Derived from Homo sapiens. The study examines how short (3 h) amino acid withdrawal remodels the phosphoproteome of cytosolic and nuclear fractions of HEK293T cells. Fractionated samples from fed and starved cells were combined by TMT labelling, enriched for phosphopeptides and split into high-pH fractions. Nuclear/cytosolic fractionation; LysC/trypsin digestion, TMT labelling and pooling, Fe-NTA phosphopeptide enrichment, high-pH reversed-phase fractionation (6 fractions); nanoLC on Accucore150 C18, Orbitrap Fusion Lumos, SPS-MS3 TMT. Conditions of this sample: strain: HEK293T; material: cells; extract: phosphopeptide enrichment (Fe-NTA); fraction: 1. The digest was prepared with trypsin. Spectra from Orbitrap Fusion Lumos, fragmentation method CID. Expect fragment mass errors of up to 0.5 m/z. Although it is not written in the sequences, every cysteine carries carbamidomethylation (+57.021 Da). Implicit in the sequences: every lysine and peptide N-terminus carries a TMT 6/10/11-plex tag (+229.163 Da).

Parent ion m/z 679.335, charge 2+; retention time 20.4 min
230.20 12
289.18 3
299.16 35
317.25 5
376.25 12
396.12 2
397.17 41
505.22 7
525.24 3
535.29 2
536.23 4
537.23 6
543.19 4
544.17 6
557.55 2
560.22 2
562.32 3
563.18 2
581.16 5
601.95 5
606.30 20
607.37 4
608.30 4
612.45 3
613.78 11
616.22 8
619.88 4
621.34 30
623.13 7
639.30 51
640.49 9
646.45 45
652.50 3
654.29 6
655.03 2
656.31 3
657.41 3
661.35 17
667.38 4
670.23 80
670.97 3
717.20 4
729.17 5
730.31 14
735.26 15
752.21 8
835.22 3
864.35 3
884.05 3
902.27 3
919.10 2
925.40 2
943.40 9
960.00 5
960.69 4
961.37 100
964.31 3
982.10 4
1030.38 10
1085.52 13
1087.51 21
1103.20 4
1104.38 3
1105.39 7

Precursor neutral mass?
Computed: 1356.655 Da. Method: (m/z − 1.00728) × 2.

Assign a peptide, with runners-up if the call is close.
1) S(ph)PEETEK (confidence 99%)

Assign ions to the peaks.
mz,ion
376.25,y1
396.12,b2-H3PO4
397.17,b1
505.22,y2
525.24,b3-H3PO4
606.30,y3
607.37,y3 isotope
623.13,b3
654.29,b4-H3PO4
670.23,precursor-H2O^2
735.26,y4
752.21,b4
835.22,b5-H2O
864.35,y5
943.40,y6-H2O
961.37,y6
964.31,b6-H2O

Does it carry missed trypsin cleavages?
None were missed.